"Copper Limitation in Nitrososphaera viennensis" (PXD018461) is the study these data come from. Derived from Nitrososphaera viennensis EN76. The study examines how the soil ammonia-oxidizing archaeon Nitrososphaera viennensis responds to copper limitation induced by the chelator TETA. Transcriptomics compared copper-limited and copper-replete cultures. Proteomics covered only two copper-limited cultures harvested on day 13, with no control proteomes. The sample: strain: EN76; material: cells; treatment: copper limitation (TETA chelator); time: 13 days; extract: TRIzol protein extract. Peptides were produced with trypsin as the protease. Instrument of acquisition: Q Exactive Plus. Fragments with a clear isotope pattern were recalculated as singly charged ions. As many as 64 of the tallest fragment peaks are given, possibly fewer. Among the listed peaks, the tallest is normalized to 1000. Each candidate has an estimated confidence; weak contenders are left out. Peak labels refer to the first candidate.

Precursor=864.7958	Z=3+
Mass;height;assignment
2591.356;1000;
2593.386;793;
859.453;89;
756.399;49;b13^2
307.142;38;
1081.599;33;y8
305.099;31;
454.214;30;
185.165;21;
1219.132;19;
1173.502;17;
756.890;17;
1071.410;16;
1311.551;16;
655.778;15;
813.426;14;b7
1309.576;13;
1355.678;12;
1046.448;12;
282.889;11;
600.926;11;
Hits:
1. RLVQQGMIRGEQDLYIQEFIR - tentative
Neutral mass: 2591.366 Da